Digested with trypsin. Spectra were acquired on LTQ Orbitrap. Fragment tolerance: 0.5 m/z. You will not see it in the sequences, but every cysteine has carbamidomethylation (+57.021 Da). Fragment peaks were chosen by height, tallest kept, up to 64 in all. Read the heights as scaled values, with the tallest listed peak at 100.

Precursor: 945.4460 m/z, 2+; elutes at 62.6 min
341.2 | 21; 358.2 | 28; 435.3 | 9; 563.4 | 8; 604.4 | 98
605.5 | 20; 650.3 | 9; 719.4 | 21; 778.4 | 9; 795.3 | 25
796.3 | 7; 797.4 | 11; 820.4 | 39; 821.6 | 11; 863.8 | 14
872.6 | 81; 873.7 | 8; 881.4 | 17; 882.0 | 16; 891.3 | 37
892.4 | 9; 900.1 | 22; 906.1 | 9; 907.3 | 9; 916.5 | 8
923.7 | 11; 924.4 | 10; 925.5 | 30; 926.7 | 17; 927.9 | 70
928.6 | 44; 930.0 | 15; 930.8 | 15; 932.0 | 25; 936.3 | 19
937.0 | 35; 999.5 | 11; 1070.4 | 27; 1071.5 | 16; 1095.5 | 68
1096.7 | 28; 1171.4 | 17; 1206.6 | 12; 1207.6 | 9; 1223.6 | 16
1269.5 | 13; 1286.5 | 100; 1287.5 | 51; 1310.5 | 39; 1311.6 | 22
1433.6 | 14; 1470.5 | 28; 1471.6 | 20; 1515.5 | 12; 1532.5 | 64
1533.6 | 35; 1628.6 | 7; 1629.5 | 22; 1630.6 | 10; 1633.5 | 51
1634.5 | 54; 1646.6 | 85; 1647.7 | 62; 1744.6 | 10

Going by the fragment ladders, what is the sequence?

In neutral form, the 2+ precursor at m/z 945.4460 has a mass of 1888.877 Da.

In the y series, reading runs from the C-terminus and begins at water plus a proton (19.018):
y ion 358.2: +339.2 = a stretch of undetermined residues
y ion 604.4: +246.2 = perhaps D + M, or F + V, or M(+15.99) + V (order unknown)
y ion 719.4: +115.0 = D
y ion 820.4: +101.0 = T
y ion 891.3: +70.9 = A
y ion 1095.5: +204.2 = perhaps F + G, or G + M(+15.99) (order unknown)
y ion 1223.6: +128.1 = K/Q
y ion 1310.5: +86.9 = S
y ion 1470.5: +160.0 = C(+57.02)
y ion 1633.5: +163.0 = Y
MH+ minus the last y ion: 256.4 = a mass that would fit K/Q + K/Q

b ions read from the N-terminal end; the starting point is a proton (1.007):
b ion 795.3: +794.3 = a stretch of undetermined residues
b ion 999.5: +204.2 = perhaps F + G, or G + M(+15.99) (order unknown)
b ion 1070.4: +70.9 = A
b ion 1171.4: +101.0 = T
b ion 1286.5: +115.1 = D
b ion 1433.6: +147.1 = F
b ion 1532.5: +98.9 = V
b ion 1646.6: +114.1 = N
Whole peptide (MH+, less water) minus the last b ion: 225.3 = perhaps K/Q + P (order unknown)

So far the sequence reads <gap 256.4>YCS(K/Q)<gap 204.2>ATDFVN<gap 225.3>, with masses in place of the unread parts.

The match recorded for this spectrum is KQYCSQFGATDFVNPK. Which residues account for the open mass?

KQ accounts for the 256.4 gap (calc. 256.154).
FG accounts for the 204.2 gap (calc. 204.090).
PK accounts for the 225.3 gap (calc. 225.148).
Calculated mass 1888.878 Da; observed 1888.877 Da.

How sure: very strong
Marked peaks: y3 = 358.2, y5 = 604.4, y5 isotope = 605.5, b5-NH3 = 650.3, y6 = 719.4, b6 = 795.3, b6 isotope = 796.3, y7 = 820.4, y7 isotope = 821.6, y15++ = 881.4, y8 = 891.3, y8 isotope = 892.4, b7-H2O = 924.4, precursor-H2O++ = 936.3, b8 = 999.5, b9 = 1070.4, b9 isotope = 1071.5, y10 = 1095.5, y10 isotope = 1096.7, b10 = 1171.4, y11-NH3 = 1206.6, y11-NH3 isotope = 1207.6, y11 = 1223.6, b11-NH3 = 1269.5, b11 = 1286.5, b11 isotope = 1287.5, y12 = 1310.5, y12 isotope = 1311.6, b12 = 1433.6, y13 = 1470.5, y13 isotope = 1471.6, b13-NH3 = 1515.5, b13 = 1532.5, b13 isotope = 1533.6, b14-H2O = 1628.6, b14-NH3 = 1629.5, b14-NH3 isotope = 1630.6, y14 = 1633.5, y14 isotope = 1634.5, b14 = 1646.6, b14 isotope = 1647.7